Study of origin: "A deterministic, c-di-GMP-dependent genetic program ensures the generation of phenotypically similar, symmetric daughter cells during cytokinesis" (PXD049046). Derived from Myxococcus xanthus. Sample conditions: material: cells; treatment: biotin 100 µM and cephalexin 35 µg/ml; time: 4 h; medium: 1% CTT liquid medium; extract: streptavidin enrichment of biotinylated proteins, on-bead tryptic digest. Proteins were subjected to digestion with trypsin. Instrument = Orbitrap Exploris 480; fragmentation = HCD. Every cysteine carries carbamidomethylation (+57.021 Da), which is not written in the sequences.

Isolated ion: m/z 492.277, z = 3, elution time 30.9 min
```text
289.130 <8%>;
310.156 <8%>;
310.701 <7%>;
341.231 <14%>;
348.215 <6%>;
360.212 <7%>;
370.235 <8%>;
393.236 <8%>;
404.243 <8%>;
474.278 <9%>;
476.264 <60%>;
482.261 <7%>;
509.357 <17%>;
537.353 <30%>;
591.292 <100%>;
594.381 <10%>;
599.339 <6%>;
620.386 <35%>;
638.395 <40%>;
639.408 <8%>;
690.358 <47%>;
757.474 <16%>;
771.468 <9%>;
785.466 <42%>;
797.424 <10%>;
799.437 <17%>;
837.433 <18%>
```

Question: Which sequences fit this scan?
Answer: ARLPVTFVDGLMR (99%)

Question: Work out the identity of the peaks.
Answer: y4 at 476.264, y5 +D at 591.292, y6 +V at 690.358, y7 +F at 837.433, b3 +ARL at 341.231, b5 +PV at 537.353, b6 +T at 638.395, b7 +F at 785.466, b7(2+) at 393.236, y2-NH3 at 289.130, b6-H2O at 620.386, b6-H2O(2+) at 310.701, a5 at 509.357, a7 at 757.474

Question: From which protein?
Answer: WYL domain-containing protein (HNV28_10880, A0A7Y4MQT4), residues 287 to 299; it is shared, with other genes numbering 1.